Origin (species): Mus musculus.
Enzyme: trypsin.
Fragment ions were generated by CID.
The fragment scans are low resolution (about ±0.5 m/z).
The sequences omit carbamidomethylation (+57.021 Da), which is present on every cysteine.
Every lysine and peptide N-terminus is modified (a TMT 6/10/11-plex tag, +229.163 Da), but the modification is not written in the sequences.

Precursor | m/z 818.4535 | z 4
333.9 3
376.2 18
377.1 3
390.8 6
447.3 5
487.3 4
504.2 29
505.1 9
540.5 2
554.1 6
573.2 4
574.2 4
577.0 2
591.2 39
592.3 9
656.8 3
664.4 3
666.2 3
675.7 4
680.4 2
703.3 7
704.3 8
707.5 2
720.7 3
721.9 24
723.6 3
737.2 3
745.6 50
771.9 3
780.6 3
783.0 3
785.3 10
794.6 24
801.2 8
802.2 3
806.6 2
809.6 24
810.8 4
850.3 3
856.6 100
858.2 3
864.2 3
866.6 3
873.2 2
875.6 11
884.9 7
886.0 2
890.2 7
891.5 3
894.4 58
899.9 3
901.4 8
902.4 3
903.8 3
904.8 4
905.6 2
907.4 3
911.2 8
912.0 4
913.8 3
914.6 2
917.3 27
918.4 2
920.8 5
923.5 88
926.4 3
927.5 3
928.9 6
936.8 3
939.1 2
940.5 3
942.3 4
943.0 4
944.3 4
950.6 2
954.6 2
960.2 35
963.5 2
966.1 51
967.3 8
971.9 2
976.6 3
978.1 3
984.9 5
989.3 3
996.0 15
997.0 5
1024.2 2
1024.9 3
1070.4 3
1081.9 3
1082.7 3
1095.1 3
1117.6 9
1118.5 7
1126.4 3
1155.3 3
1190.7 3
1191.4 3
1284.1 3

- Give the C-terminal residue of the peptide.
  Lysine, i.e. K.

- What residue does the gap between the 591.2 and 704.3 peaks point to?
  The gap equals 113.1 and corresponds to leucine or isoleucine (L/I), which has a residue mass of 113.1.

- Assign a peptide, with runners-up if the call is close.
  ALTAHLYSLLQTQHALGDAFADLSQK (prob. 0.98)

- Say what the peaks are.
  y1 376.2
y2 504.2
y3 591.2
y4 704.3
b16^2+ 996.0
b18^3+ 721.9
b19^2+ 1117.6
b19^3+ 745.6
b20^3+ 794.6
b23^3+ 894.4
b24^3+ 923.5
b25^3+ 966.1
b22^3+ or y14-18^2+ 856.6
y1 isotope 377.1
y2 isotope 505.1
y3 isotope 592.3

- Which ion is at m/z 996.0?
  That's b16^2+ at m/z 996.0, in other words the first 16 residues (ALTAHLYSLLQTQHAL), charge 2+.

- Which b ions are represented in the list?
  b16, b18, b19, b20, b23, b24 and b25.

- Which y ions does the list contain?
  y1, y2, y3 and y4.